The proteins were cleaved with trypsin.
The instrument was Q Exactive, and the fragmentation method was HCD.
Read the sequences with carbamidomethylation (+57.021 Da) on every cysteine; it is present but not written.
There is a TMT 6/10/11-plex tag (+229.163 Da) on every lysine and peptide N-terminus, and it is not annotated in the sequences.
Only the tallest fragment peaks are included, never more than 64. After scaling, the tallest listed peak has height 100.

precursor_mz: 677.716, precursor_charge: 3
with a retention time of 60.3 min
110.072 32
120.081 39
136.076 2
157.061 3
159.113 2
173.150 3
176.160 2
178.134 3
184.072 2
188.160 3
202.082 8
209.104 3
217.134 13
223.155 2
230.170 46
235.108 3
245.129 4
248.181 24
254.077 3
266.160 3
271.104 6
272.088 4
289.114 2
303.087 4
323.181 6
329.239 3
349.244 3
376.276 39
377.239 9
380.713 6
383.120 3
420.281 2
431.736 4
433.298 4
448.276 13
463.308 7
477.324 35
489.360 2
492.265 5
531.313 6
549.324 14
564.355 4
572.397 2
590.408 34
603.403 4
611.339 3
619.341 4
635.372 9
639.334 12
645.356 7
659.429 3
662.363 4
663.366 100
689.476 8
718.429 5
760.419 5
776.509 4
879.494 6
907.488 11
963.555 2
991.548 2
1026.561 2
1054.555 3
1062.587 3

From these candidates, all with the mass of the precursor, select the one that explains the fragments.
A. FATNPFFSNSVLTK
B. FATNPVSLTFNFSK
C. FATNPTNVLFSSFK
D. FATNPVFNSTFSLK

Choose A, FATNPFFSNSVLTK. How many b and y ions does each candidate match? 12 for A, 7 for B, 6 for C and 7 for D.

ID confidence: 0.99
Peak annotations: imm(F) = 120.081, int SN-H2O = 184.072, int SN = 202.082, int PF-CO = 217.134, tag ion = 230.170, int FS = 235.108, int PF = 245.129, int SNS-H2O = 271.104, int SNS = 289.114, a1 = 349.244, y1 = 376.276, b1 = 377.239, a2 = 420.281, b2 = 448.276, y2 = 477.324, b3-H2O = 531.313, b3 = 549.324, y3-H2O = 572.397, y3 = 590.408, a4 = 635.372, b4-H2O = 645.356, b4 = 663.366, y4 = 689.476, b5 = 760.419, y5 = 776.509, a6 = 879.494, b6 = 907.488, a7 = 1026.561, b7 = 1054.555